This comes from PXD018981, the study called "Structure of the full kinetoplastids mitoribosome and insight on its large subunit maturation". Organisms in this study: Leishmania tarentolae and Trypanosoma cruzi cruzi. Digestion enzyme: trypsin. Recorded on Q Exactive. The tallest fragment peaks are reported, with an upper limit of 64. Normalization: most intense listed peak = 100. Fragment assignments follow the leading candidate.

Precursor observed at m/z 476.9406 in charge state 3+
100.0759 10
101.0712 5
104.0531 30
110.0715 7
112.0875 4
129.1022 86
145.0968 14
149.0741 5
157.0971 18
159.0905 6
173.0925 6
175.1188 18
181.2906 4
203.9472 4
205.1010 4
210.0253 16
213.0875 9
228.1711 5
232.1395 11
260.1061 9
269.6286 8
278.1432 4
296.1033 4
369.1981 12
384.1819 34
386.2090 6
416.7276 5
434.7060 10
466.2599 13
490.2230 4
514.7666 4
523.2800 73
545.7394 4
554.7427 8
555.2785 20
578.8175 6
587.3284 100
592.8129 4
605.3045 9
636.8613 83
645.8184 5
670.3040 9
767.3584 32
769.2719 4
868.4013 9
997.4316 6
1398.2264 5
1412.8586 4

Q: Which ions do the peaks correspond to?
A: 175.1188 (y1); 605.3045 (y5); 416.7276 (y7(2+)); 466.2599 (y8(2+)); 523.2800 (y9(2+)); 587.3284 (y10(2+)); 636.8613 (y11(2+)); 157.0971 (b2); 514.7666 (y9-NH3(2+)); 578.8175 (y10-NH3(2+)); 129.1022 (a2); 228.1711 (a3); 112.0875 (imm(R-NH3))

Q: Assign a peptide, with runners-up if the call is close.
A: {"GVVKNVARPFGER": 0.99}
Probably mixed in: ATMQETPDWHGR/3 at m/z 476.88, with 173.0925 (b2); 232.1395 (y2); 369.1981 (y3); 555.2785 (y4); 670.3040 (y5); 767.3584 (y6); 868.4013 (y7)